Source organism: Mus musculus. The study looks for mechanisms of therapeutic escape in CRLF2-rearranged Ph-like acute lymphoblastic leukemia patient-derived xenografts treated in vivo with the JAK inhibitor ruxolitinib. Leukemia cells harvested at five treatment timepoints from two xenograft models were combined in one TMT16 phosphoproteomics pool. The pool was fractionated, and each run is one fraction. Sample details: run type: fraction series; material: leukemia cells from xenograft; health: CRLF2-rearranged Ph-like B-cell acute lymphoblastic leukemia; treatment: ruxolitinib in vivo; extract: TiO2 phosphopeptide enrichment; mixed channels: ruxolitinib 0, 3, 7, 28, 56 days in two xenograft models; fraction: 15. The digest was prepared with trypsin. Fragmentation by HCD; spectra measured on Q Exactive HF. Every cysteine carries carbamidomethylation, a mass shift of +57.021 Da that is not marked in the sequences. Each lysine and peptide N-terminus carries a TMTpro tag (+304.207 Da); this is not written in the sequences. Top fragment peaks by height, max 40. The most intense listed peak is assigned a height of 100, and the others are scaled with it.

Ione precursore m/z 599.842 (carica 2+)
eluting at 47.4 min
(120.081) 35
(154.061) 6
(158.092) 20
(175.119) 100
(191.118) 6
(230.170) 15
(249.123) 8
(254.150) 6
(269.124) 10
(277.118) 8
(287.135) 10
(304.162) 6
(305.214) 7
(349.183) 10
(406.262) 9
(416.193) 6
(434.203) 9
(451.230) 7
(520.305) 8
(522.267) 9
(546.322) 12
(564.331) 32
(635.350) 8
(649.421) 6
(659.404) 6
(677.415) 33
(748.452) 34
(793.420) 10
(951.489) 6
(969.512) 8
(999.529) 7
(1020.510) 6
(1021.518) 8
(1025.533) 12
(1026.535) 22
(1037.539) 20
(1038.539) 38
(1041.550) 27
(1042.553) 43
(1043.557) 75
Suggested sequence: TGTLAFER - 0.99
Formula: C47[13C]7H88N12[15N]2O16
Calculated mass: 1197.6678 Da
From protein: Arachidonate 5-lipoxygenase-activating protein (Alox5ap, P30355)
Residues: 45-52
Species: Mus musculus
Measured neutral mass: 1197.669 Da
Stretches of unproven order: G2-T3
Fragment ions: 120.08 (immonium F) | 158.09 (y1-NH3) | 175.12 (y1) | 249.12 (int(FE-CO)) | 277.12 (int(FE)) | 287.14 (y2-NH3) | 304.16 (y2) | 305.21 (tag ion) | 406.26 (b1) | 434.20 (y3-NH3) | 451.23 (y3) | 522.27 (y4) | 546.32 (b3-H2O) | 564.33 (b3) | 635.35 (y5) | 649.42 (a4) | 659.40 (b4-H2O) | 677.42 (b4) | 748.45 (b5) | 793.42 (y7)